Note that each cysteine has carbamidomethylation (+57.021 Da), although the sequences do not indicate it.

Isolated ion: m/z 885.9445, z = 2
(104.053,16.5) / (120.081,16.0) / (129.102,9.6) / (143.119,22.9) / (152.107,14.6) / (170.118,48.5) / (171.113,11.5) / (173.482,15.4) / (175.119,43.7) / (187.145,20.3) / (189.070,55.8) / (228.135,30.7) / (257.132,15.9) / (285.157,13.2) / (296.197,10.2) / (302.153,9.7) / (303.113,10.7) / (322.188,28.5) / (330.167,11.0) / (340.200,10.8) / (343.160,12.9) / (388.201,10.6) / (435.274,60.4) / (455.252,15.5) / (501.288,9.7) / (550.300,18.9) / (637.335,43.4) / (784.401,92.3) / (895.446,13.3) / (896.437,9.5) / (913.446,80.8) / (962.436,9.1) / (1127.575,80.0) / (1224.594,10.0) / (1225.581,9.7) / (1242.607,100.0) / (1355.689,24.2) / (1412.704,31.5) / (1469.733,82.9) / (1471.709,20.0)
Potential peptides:
1) MGIGGLDK(hib)EFSDIFR (0.90)
Modifications: hydroxyisobutyrylation on K8; Calculated monoisotopic mass: 1769.8658 Da; Precursor mass error: +4.9 ppm; Matched intensity: 79%; Backbone bonds with an ion: 13 of 14; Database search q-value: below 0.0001; Protein match: Vesicle-fusing ATPase (Nsf, P46460); Location: 218-232
Ion assignments: 1242.607 -> y9; 784.401 -> y6; 1469.733 -> y12; 913.446 -> y7; 1127.575 -> y8; 435.274 -> y3; 189.070 -> b2; 175.119 -> y1; 637.335 -> y5; 1412.704 -> y11; 228.135 -> int(GIG); 322.188 -> y2; 1355.689 -> y10; 143.119 -> int(GI-CO); 550.300 -> y4; 104.053 -> imm. M; 120.081 -> imm. F; 285.157 -> int(GIGG); 343.160 -> int(GGLD); 171.113 -> int(GI); 330.167 -> int(DK(hib)); 1224.594 -> y9-H2O; 1225.581 -> y9-NH3; 302.153 -> b3

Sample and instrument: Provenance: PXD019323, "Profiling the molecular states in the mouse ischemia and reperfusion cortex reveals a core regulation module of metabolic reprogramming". The specimen is from Mus musculus. The proteins were cleaved with trypsin. Run on Q Exactive Plus, fragmented with HCD.